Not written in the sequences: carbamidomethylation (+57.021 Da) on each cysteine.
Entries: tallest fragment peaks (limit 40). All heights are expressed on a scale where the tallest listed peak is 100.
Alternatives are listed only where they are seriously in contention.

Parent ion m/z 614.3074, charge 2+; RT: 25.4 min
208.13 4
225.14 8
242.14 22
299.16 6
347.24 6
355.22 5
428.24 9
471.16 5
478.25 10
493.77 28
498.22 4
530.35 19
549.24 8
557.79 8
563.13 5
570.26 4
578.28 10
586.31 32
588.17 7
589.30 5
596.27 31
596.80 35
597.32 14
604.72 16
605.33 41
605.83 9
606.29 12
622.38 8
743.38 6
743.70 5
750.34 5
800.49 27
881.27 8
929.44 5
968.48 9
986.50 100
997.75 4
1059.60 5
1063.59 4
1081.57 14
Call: LQGEGHQMSIK
Posterior probability: 0.99
PTMs: none; Calculated mass: 1226.6078 Da; Precursor mass error: -6.1 ppm; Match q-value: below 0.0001; Protein: Methyltransferase type 11 domain-containing protein (AB1Y20_001905, A0AB34J6E6); Protein positions: 270-280; Species: Prymnesium parvum; Order not fixed by the main ion series: none
Peaks accounted for: y9 at 986.50, precursor-H2O++ at 605.33, y9++ at 493.77, y7 at 800.49, b2 at 242.14, b10 at 1081.57, y5 at 606.29, y4 at 478.25, b9 at 968.48, b4 at 428.24, b8 at 881.27, y10++ at 557.79, b6 at 622.38, b2-NH3 at 225.14, y3 at 347.24, b3 at 299.16, y6 at 743.38, b7 at 750.34, y8 at 929.44, b10-H2O at 1063.59

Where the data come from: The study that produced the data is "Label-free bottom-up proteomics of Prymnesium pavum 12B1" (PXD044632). Sample origin: Prymnesium parvum. Sample conditions: strain: 12B1; material: lyophilized cell pellet; extract: tryptic peptides (urea/SDS lysate). Digested with trypsin. Fragmentation was carried out by CID, with Orbitrap Fusion as the instrument. The fragment scans are low resolution (about ±0.5 m/z).